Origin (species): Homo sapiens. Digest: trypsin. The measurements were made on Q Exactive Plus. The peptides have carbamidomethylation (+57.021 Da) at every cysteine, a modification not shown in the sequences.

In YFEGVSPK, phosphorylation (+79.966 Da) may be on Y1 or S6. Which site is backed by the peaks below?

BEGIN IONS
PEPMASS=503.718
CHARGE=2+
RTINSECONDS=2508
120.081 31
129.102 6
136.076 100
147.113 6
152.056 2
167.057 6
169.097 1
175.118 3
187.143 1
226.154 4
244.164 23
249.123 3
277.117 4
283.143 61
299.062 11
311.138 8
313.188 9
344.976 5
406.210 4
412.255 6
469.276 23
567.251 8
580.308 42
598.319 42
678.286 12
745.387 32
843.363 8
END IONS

Ion(s) b2 at 311.138, y5 at 567.251 and y7 at 843.363: match for S6, no match for Y1. So it is S6: YFEGVS(ph)PK.

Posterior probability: 99%
Identified fragments: y1 147.11, y2 244.16, y5 567.25, y7 843.36, b2 311.14, y1-H2O 129.10, y2-H2O 226.15, y3-H3PO4 313.19, y4-H3PO4 412.26, y5-H3PO4 469.28, y6-H3PO4 598.32, y6-H2O 678.29, y7-H3PO4 745.39, a2 283.14, FE-CO internal 249.12, FE internal 277.12, immonium F 120.08, immonium Y 136.08